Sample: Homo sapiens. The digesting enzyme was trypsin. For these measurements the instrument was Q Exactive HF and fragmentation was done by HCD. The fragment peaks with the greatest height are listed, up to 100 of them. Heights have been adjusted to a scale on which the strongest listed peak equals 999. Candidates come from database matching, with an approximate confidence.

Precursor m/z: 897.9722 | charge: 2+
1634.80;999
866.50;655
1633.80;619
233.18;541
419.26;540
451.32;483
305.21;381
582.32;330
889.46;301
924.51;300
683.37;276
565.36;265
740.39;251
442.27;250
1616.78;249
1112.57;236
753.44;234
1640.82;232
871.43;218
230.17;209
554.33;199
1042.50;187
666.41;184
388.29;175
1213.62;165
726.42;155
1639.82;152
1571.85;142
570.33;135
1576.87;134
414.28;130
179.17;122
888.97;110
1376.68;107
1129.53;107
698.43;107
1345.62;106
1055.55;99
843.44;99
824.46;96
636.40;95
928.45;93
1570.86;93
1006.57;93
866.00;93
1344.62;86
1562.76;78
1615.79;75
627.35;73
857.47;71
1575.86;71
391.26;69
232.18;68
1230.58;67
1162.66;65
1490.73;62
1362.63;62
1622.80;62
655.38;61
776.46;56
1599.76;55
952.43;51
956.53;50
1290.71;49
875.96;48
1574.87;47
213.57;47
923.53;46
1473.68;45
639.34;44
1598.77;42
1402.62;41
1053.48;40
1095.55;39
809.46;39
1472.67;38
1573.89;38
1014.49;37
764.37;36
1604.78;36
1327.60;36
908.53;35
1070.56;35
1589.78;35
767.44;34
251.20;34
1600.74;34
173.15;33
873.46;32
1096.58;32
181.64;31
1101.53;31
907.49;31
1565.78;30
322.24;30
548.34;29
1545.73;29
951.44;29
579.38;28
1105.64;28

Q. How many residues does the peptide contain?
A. Number of residues: 11.

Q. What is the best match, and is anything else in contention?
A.
#1 (tmtpro)-NYTGMGNSTNK(tmtpro) (99%)

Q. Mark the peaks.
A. 451.32 [y1], 565.36 [y2], 666.41 [y3], 753.44 [y4], 924.51 [y6], 1055.55 [y7], 1112.57 [y8], 1213.62 [y9], 1376.68 [y10], 419.26 [b1], 582.32 [b2], 683.37 [b3], 740.39 [b4], 871.43 [b5], 928.45 [b6], 1042.50 [b7], 1129.53 [b8], 1230.58 [b9], 1344.62 [b10], 548.34 [y2-NH3], 907.49 [y6-NH3], 1095.55 [y8-NH3], 1327.60 [b10-NH3], 391.26 [a1], 554.33 [a2], 655.38 [a3], 843.44 [a5], 1014.49 [a7], 1101.53 [a8], 888.97 [p-H2O(2+)], 889.46 [p-NH3(2+)], 305.21 [whole tag], 1345.62 [b10 isotope]